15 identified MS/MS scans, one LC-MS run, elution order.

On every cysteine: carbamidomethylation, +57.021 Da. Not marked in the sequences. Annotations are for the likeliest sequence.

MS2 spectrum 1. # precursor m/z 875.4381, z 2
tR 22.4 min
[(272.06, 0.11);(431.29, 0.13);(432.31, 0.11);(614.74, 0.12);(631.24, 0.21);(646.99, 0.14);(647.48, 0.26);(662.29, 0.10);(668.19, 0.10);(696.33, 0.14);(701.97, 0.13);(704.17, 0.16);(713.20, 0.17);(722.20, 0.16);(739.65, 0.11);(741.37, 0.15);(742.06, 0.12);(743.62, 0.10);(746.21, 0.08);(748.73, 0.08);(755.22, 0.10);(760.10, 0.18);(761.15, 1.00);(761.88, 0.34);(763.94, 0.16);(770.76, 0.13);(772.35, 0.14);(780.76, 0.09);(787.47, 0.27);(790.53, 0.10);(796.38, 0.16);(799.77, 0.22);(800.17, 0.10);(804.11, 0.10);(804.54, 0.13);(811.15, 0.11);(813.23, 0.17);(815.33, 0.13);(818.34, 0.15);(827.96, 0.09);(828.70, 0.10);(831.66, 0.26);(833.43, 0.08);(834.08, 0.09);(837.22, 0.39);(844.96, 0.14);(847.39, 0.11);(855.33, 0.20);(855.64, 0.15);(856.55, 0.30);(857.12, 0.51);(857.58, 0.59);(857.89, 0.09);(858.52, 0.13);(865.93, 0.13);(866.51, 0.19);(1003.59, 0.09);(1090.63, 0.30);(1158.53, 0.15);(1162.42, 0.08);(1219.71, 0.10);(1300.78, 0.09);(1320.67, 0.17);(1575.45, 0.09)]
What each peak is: b3 272.06 | y13++ 696.33 | y7 787.47 | y15++ 790.53 | prec-H2O++ 866.51 | y9 1003.59 | y10 1090.63 | y11 1219.71 | y12 1320.67
ID: AVTSATESSEPTATNKR (prob. 90%)
Modified residues: none
Order not fixed by the main ion series: A1-V2, S9-E10, P11-R17

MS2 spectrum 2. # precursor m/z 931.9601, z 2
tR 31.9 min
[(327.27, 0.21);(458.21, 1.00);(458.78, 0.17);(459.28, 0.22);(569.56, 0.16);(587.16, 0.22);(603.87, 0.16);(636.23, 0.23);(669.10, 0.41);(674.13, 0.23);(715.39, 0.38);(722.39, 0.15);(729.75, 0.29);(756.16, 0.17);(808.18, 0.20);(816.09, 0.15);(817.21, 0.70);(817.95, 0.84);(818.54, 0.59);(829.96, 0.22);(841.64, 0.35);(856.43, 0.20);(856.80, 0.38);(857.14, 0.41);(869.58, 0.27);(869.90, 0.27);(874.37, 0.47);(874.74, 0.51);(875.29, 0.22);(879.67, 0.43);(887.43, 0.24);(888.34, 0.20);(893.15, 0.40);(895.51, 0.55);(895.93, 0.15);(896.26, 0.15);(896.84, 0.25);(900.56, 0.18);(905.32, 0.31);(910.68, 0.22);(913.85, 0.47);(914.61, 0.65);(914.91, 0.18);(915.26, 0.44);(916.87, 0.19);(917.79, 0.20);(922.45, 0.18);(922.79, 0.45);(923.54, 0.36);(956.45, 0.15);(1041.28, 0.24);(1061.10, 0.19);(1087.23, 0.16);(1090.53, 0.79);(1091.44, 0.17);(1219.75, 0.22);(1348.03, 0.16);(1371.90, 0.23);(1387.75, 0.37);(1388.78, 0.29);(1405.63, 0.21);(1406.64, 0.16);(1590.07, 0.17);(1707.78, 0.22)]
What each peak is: y4 458.21 | y5 587.16 | y6 715.39 | b6-NH3 756.16 | b7 887.43 | prec-H2O++ 922.79 | y9 1090.53 | y9 iso1 1091.44 | y10 1219.75 | b11-H2O 1387.75 | b11-H2O iso1 1388.78 | b11 1405.63 | b11 iso1 1406.64
ID: CIIEKENNFKEPGER (prob. 99%)
Modified residues: only the fixed ones
Order not fixed by the main ion series: C1-K5, N8-F9, P12-R15

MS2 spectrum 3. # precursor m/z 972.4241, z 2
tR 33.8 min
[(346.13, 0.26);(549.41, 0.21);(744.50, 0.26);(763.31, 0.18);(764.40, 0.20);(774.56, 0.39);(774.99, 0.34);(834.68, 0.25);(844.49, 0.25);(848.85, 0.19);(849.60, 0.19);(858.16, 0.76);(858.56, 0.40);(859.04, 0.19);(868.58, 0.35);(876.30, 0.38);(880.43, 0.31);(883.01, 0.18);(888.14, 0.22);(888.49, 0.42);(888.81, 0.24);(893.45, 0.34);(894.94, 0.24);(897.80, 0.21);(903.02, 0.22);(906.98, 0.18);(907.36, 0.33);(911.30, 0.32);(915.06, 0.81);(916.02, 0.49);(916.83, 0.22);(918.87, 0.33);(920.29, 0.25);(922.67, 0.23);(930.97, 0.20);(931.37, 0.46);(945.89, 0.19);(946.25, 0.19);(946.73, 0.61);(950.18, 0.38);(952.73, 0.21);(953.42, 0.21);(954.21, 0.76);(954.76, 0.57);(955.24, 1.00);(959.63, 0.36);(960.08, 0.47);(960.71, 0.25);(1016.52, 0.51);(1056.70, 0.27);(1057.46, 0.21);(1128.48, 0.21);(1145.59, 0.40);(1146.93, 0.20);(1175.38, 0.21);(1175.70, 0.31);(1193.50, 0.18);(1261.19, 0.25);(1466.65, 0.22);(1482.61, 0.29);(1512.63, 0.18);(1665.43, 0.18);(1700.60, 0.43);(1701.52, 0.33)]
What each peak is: b5 549.41 | y8 774.56 | y9 888.49 | y10 1016.52 | y11-NH3 1128.48 | y11 1145.59 | y14 1482.61 | b14 1512.63 | b16 1700.60 | b16 iso1 1701.52
ID: NAFESSYEQNGNGNSTPK (prob. 99%)
Modified residues: none
Order not fixed by the main ion series: N1-E4, S6-Y7, G11-N14, S15-T16, P17-K18

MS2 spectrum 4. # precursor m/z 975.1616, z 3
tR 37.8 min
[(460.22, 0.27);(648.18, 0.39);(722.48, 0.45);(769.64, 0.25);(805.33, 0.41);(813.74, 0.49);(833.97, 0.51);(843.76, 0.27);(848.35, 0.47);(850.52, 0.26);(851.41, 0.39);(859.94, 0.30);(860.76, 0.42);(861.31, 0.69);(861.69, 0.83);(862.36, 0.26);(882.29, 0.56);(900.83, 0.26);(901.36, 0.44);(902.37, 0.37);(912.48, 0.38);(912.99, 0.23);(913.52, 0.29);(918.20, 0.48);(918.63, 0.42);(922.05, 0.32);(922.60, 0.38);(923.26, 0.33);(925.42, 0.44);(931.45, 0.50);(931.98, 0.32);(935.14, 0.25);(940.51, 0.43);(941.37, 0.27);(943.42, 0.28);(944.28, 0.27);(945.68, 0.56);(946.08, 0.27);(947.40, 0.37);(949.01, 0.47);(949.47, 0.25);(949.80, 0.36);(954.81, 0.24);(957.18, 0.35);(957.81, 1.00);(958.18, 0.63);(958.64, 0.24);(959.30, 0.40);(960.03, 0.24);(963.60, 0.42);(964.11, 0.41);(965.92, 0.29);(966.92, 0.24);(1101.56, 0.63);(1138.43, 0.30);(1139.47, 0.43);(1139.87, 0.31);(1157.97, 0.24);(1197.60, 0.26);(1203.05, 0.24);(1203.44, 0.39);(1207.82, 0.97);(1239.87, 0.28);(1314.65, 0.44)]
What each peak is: b6 648.18 | b15++ or y23+++ 805.33 | b16++ 833.97 | y26+++ 922.60 | y8 943.42 | y10 1101.56 | y13 1314.65
ID: SATNHHGQIVQGNHQGGVSAALQQIQSR (prob. 90%)
Modified residues: none
Order not fixed by the main ion series: S1-A2, T3-H6, G7-Q15, G17-V18, S19-A20, A21-R28

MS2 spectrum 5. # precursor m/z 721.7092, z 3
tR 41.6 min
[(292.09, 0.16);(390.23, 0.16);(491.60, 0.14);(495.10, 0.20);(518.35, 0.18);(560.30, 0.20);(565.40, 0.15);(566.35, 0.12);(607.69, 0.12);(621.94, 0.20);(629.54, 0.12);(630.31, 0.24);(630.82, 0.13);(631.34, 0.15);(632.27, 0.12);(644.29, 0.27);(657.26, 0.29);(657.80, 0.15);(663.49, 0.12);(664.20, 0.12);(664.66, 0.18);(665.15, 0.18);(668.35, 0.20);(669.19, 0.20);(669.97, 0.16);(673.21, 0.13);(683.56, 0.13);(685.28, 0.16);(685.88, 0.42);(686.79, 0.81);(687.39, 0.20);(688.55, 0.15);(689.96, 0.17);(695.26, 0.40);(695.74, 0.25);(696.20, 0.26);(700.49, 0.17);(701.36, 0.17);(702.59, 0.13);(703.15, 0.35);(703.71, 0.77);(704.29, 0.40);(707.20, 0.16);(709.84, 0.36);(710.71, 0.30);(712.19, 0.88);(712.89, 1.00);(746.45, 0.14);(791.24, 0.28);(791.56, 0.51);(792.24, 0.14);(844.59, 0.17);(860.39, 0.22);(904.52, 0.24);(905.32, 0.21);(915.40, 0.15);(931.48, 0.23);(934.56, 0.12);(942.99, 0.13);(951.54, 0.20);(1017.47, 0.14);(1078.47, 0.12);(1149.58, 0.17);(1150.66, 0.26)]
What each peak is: b11++ 630.31 | y5 644.29 | b12++ 686.79 | y12++ 709.84 | y6 791.56 | y14++ 844.59 | y7 904.52 | y16++ 951.54 | b9 1017.47
ID: TCVDRINSANQIFNNKLR (prob. 99%)
Modified residues: only the fixed ones
Order not fixed by the main ion series: T1-C2, V3-D4, R5-I6, N7-A9, N10-Q11, N14-R18

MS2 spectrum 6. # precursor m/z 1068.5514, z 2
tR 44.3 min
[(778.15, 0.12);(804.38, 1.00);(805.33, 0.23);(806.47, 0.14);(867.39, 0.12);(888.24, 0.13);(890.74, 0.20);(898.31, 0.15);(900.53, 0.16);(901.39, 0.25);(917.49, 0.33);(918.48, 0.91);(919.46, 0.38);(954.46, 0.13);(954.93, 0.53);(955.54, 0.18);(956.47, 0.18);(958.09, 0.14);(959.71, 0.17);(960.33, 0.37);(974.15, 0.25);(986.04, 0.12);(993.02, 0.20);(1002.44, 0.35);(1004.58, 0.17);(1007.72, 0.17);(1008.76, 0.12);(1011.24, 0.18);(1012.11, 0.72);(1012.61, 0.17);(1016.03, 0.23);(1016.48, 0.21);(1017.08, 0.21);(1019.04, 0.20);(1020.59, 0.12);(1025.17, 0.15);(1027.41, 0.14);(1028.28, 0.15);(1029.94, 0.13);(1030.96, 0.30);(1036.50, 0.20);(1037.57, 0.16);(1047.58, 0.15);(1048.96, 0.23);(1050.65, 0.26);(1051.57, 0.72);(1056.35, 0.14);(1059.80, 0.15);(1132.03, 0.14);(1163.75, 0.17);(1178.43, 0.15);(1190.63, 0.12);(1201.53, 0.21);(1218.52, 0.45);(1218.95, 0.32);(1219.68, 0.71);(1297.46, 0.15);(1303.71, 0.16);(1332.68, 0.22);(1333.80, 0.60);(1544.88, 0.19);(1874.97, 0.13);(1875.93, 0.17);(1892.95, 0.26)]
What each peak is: b7 804.38 | b7 iso1 805.33 | b8-NH3 or y9-H2O 900.53 | y9-NH3 901.39 | b8 917.49 | y9 918.48 | y9 iso1 919.46 | b9 1004.58 | y19++ 1012.11 | prec-H2O++ 1059.80 | a11 1190.63 | b11 1218.52 | y12 1219.68 | y13 1332.68 | b14 1544.88 | b18-H2O 1874.97 | b18-NH3 1875.93 | b18 1892.95
ID: LRGQSFDISTLPTQSSSSPK (prob. 90%)
Modified residues: none
Order not fixed by the main ion series: R2-D7, T10-L11, P12-Q14, P19-K20

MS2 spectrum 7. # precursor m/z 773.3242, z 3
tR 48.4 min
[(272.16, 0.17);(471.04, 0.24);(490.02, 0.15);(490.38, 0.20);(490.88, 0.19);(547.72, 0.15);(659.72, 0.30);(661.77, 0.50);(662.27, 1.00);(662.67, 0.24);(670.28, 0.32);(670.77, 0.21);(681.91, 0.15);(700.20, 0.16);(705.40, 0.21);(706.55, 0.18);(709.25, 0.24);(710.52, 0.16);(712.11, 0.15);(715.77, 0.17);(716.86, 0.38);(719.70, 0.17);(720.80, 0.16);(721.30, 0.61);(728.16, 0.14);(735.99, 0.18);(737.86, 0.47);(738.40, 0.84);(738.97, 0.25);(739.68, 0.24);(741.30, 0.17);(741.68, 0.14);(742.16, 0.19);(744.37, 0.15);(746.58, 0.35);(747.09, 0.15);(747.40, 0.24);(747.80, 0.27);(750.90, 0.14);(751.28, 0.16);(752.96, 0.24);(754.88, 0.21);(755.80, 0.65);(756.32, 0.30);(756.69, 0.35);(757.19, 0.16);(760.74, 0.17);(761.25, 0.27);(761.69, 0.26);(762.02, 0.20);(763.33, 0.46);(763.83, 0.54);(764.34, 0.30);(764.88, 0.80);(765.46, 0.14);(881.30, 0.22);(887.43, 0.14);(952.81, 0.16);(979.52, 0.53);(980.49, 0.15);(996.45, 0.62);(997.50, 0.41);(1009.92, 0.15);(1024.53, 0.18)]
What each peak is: y2 272.16 | y10++ or b10++ 547.72 | y12++ 662.27 | b12++ 670.28 | y13++ 719.70 | b8 881.30 | b16++ 887.43 | y9 979.52 | y9 iso1 980.49 | b9 996.45 | b9 iso1 997.50
ID: AHAEDDELDPMDPSSYSDAPR (prob. 90%)
Modified residues: none
Order not fixed by the main ion series: A1-L8, P10-D12, P13-Y16, S17-A19, P20-R21

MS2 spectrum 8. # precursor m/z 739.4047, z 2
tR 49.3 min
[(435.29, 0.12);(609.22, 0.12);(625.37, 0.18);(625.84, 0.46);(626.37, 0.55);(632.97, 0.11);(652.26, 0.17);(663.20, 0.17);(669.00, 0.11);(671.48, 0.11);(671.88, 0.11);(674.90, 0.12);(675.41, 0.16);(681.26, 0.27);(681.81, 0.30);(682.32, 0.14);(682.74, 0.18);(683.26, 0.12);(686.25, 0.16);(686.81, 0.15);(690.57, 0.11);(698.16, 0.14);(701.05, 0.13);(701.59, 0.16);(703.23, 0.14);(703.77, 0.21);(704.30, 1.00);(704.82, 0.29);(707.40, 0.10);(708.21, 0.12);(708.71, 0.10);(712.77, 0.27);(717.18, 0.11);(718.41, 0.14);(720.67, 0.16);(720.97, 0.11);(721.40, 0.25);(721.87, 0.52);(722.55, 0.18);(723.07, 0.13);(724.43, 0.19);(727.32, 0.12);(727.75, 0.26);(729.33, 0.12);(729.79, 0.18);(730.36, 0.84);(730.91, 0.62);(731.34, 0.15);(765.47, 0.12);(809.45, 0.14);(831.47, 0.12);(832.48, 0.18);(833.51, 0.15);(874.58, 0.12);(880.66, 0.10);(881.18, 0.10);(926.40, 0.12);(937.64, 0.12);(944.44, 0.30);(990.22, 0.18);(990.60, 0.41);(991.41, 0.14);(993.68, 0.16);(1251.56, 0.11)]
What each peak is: y11++ 625.84 | b7-NH3 or b12++ 652.26 | y5 681.26 | prec-H2O++ 730.36 | y6 809.45 | y7 880.66 | b9 926.40 | y8 993.68
ID: NLAGEIAKEYTIR (prob. 99%)
Modified residues: none
Order not fixed by the main ion series: N1-L2, A3-E5, Y10-R13

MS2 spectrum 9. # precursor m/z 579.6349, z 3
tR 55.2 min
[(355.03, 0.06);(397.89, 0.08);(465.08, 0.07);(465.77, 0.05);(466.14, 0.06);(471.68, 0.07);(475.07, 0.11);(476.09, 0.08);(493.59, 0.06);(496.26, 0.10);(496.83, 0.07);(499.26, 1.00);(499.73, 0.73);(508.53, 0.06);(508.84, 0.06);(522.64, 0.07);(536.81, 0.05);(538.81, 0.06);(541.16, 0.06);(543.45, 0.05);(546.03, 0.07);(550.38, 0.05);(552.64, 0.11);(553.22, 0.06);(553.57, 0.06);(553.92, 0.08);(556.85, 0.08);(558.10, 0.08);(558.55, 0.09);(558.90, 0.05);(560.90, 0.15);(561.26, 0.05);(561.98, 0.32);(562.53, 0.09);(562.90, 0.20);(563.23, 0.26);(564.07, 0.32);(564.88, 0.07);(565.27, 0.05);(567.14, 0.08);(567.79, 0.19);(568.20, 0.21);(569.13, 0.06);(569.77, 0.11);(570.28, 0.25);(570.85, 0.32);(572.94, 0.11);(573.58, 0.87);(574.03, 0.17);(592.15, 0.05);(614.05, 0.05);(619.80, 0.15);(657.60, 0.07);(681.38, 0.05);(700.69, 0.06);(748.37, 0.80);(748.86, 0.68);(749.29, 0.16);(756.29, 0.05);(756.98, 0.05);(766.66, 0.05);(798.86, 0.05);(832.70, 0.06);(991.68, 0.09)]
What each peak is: y7++ 397.89 | b4 499.26 | y13+++ 499.73 | b5-H2O 568.20 | b5-H2O iso1 569.13 | prec-H2O+++ 573.58 | y11++ 619.80 | y13++ 748.37
ID: QLPCSLEDLYKGVSK (prob. 90%)
Modified residues: only the fixed ones
Order not fixed by the main ion series: Q1-L2, P3-C4, S5-D8, L9-K15

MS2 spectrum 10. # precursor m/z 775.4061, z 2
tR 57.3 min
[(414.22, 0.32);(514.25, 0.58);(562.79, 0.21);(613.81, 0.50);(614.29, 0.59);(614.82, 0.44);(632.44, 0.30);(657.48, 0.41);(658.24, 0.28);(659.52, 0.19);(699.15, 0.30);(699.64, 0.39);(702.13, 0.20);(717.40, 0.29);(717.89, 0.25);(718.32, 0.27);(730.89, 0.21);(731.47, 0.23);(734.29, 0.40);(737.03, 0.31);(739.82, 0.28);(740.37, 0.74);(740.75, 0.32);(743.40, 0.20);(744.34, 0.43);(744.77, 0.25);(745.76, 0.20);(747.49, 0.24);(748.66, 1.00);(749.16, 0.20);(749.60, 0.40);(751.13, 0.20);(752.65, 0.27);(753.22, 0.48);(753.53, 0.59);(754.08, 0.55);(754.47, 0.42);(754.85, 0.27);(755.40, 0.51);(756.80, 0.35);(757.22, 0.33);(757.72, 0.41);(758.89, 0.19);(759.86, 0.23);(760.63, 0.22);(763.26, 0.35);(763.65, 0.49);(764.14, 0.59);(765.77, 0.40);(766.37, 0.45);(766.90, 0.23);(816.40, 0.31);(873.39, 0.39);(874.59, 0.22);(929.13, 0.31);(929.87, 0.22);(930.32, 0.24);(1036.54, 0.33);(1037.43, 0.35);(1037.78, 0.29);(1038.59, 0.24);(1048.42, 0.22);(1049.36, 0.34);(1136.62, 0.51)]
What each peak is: b4 414.22 | y5 514.25 | b7 717.40 | y14++ 717.89 | y7 734.29 | prec-H2O++ 766.37 | b8 816.40 | b9 873.39 | b10 1036.54 | y10 1037.43 | y11 1136.62
ID: DQAVVGFVGYPNVGK (prob. 99%)
Modified residues: none
Order not fixed by the main ion series: Q2-V4, G6-F7, P11-K15

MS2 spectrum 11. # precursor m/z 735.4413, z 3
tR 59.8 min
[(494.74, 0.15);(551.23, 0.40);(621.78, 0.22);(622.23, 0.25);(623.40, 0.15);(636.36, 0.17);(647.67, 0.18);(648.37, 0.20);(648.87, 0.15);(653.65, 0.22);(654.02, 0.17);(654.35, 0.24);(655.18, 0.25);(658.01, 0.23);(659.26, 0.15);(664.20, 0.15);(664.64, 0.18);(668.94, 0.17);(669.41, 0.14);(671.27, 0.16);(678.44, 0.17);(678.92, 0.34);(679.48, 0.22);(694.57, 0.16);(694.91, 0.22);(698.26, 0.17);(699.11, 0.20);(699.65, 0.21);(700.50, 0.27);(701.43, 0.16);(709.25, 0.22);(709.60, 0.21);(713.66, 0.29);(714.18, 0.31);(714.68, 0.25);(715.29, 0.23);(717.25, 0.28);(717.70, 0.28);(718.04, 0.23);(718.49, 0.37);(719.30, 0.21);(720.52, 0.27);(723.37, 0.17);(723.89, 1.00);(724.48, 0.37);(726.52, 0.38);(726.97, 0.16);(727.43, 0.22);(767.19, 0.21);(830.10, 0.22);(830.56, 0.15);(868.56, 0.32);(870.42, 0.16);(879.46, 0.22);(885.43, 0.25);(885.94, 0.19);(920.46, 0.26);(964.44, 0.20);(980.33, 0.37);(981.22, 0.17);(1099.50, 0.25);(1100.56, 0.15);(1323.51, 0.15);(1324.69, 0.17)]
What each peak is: y6 654.35 | y12++ 658.01 | b12++ 668.94 | y15++ 830.10 | y8 868.56 | y16++ 879.46
ID: FVSLVKSEPVIHTLLPLSPK (prob. 90%)
Modified residues: none
Order not fixed by the main ion series: F1-L4, K6-E8, P9-H12, T13-L14, L15-K20

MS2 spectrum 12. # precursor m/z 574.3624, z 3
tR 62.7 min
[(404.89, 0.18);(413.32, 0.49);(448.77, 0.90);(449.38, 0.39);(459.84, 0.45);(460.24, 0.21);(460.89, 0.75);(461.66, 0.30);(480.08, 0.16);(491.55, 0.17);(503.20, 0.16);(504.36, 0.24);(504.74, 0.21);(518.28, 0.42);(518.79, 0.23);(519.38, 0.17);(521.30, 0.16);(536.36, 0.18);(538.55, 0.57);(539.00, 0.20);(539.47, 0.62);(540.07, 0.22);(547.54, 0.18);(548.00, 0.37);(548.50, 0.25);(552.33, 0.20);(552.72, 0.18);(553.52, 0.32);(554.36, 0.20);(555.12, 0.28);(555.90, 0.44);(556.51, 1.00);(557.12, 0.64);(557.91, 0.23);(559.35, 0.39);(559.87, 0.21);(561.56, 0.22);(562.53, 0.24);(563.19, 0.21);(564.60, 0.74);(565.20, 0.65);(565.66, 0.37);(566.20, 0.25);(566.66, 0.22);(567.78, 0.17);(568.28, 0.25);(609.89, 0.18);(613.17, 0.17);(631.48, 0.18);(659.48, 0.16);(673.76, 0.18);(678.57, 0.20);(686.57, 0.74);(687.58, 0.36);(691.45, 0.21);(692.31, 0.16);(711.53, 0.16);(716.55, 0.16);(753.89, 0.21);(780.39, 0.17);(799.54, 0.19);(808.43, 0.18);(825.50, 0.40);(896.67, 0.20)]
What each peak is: b8++ 413.32 | y8++ 448.77 | y4 460.24 | b10++ 518.28 | b12++ 631.48 | y6 686.57 | y6 iso1 687.58 | b7 711.53 | y7 799.54 | b8 825.50 | y8 896.67
ID: VRDLVGANPIILVITK (prob. 90%)
Modified residues: none
Order not fixed by the main ion series: V1-A7, V13-K16

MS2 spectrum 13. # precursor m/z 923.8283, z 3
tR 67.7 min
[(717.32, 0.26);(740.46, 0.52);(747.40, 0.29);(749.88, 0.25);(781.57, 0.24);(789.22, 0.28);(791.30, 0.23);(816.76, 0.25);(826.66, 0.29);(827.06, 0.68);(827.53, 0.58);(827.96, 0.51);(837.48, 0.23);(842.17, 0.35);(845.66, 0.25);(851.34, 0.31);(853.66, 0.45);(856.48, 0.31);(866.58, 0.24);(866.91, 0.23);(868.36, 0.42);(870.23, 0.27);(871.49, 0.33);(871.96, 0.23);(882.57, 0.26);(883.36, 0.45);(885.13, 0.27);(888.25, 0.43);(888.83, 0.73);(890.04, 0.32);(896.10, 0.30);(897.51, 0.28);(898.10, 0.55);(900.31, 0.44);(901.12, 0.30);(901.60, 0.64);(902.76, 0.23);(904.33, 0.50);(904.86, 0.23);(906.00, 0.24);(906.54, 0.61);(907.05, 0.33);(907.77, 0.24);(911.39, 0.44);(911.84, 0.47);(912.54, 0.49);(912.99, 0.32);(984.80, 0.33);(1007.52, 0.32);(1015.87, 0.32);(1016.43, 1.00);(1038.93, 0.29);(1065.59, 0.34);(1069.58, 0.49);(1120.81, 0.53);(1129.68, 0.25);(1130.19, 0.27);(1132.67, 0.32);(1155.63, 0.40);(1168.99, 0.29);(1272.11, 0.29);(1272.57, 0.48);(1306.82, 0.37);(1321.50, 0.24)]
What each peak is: y6 740.46 | b8 or b16++ 837.48 | y7 853.66 | y18++ or b19++ 1015.87 | y20++ 1129.68 | y23++ 1272.11 | y11 1306.82 | y24++ 1321.50
ID: KVNGIEVPLDLVGEPLDKIYDSAER (prob. 90%)
Modified residues: none
Order not fixed by the main ion series: N3-I5, E6-E14, P15-K18, Y20-R25

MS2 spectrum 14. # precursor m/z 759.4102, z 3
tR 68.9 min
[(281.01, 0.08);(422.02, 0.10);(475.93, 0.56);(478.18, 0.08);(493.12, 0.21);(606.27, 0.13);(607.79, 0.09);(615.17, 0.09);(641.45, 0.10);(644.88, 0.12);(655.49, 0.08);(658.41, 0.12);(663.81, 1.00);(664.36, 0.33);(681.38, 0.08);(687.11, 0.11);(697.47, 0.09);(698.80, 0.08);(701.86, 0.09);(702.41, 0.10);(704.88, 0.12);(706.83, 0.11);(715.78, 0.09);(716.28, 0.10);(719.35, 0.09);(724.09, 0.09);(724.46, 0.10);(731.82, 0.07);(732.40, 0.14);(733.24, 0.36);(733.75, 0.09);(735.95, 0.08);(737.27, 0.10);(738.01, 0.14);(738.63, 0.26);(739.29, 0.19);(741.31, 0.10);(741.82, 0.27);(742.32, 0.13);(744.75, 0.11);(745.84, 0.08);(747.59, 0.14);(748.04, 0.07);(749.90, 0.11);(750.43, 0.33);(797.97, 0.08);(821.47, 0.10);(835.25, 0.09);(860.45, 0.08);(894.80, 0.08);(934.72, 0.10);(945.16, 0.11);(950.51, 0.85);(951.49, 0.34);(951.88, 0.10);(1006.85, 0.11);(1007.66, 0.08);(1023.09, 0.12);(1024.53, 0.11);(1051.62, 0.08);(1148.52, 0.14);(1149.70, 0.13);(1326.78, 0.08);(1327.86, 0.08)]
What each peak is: y8++ 475.93 | y4 478.18 | b11++ 663.81 | b6 738.63 | y6 739.29 | b8 934.72 | y8 950.51 | y8 iso1 951.49 | b17++ 1023.09 | b18++ 1051.62 | b11 1326.78 | b11 iso1 1327.86
ID: ILRLEIPVDNYPNFNFVGR (prob. 90%)
Modified residues: none
Order not fixed by the main ion series: I1-I6, P7-V8, D9-Y11, P12-N13, F14-N15, F16-V17

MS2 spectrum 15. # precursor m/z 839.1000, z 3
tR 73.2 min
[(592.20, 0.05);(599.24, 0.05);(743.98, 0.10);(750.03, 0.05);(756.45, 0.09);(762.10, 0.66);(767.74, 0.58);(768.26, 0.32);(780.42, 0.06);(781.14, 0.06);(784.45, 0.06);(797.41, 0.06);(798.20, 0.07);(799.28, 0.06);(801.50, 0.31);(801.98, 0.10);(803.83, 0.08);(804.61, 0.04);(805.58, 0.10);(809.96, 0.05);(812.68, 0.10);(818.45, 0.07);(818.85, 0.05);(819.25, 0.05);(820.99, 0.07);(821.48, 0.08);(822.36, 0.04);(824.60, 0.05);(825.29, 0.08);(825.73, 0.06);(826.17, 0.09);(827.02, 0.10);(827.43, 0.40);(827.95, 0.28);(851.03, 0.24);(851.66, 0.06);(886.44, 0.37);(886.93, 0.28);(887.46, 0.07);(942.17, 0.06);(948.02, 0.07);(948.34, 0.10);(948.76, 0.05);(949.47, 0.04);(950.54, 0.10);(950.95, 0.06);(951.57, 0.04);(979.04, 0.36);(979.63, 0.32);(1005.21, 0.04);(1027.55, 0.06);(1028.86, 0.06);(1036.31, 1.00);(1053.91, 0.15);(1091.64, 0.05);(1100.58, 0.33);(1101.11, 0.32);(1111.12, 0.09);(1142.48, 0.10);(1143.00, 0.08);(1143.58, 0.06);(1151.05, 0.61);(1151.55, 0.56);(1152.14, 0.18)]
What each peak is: y5 592.20 | b6-NH3 599.24 | y13++ 743.98 | y21+++ 767.74 | b8-H2O 797.41 | y14++ 801.50 | y22+++ 805.58 | y15++ 851.03 | y16++ 886.44 | y8 948.34 | y17++ 950.54 | y18++ 979.04 | y19++ 1036.31 | y20++ 1100.58 | b11 1142.48 | y21++ 1151.05
ID: TLTENGQAVDLNVVLDKLMNGDR (prob. 99%)
Modified residues: none
Order not fixed by the main ion series: N12-L15, D16-L18, M19-R23

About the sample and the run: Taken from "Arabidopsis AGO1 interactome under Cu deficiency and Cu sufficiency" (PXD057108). The sample was sourced from Arabidopsis thaliana. Seedlings grown 12 days on Cu-sufficient or Cu-deficient plates; TST-AGO1 complexes purified on Strep-Tactin XT; short SDS-PAGE, in-gel trypsin digestion, C18 desalting; nanoLC C18 60 min gradient, Orbitrap Fusion positive DDA Top50 with CID ion-trap MS/MS. Experimental condition: strain: Col-0; material: seedlings; time: 12 days growth; extract: Strep-Tactin affinity purification of TST-AGO1 complexes. Enzymatic digestion was performed using trypsin. Fragmentation: CID; instrument: Orbitrap Fusion. Fragment tolerance: 0.5 m/z.